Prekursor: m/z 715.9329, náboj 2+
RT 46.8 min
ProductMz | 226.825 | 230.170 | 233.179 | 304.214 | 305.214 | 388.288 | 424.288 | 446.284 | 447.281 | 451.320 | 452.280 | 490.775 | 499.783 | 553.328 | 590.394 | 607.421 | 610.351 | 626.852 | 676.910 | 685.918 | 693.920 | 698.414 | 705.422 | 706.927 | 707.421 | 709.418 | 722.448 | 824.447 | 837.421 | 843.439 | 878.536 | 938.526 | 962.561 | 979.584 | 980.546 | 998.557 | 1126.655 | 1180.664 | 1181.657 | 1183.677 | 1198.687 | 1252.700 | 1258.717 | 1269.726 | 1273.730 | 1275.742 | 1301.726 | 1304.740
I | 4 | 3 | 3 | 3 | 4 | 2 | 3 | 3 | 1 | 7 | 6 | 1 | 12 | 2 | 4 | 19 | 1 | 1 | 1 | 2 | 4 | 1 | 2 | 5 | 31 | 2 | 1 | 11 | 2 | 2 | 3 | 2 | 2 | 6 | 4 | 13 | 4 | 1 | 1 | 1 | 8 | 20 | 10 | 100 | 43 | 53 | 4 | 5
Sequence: [TMTpro]-FTGVDRK[TMTpro]
Assignment confidence: very high
Elemental formula: C52[13C]14H109N13[15N]4O17
Calculated mass: 1429.8538 Da
Precursor mass error: -1.8 ppm
Explained intensity: 27%
Bond coverage: 6 of 6
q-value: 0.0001
Neutral mass: 1429.851 Da
Interpreted peaks:
305.21  whole tag
424.29  a1
451.32  y1
452.28  b1
490.78  b6²⁺
553.33  b2
590.39  y2-NH3
607.42  y2
610.35  b3
705.42  y3-NH3
706.93  precursor-H2O²⁺
707.42  precursor-NH3²⁺
709.42  b4
722.45  y3
824.45  b5
878.54  y5
962.56  y6-NH3
979.58  y6
980.55  b6

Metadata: Digested with trypsin. The mass spectrometer was Orbitrap Fusion Lumos.